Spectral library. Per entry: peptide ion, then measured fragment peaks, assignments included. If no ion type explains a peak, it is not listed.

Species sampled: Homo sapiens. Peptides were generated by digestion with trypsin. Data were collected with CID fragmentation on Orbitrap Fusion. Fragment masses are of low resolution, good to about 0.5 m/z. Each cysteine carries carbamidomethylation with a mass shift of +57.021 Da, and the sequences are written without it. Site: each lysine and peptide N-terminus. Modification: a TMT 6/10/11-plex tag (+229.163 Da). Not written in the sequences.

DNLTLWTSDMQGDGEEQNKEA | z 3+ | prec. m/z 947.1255
572.34 [21] (b3)
576.38 [25] (y3)
653.40 [33] (y10++)
690.39 [39] (y4)
717.41 [21] (y11++)
782.87 [18] (y12++)
786.41 [100] (b5)
787.42 [19] (b5 isotope)
818.46 [42] (y5)
840.36 [14] (y13++)
972.31 [88] (b6)
973.32 [21] (b6 isotope)
1275.37 [29] (b9)
1276.51 [14] (b9 isotope)
1305.55 [37] (y10)
1406.69 [20] (b10)
1534.85 [44] (b11)
1535.78 [22] (b11 isotope)
Conf.: probable, 90%

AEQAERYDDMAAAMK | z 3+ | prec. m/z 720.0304
376.35 [12] (y1)
430.36 [5] (b2)
507.36 [12] (y2)
508.51 [3] (y2 isotope)
558.38 [4] (b3)
578.32 [15] (y3)
579.39 [4] (y3 isotope)
597.13 [49] (b8++)
649.38 [13] (y4)
654.46 [100] (b9++)
700.85 [10] (y10++)
755.49 [20] (b11++)
758.22 [9] (b5)
791.09 [17] (b12++)
800.98 [4] (y12++)
826.40 [17] (b13++)
851.56 [56] (y6)
864.90 [7] (y13++)
891.83 [14] (b14++)
966.31 [18] (y7)
Conf.: confident, 99%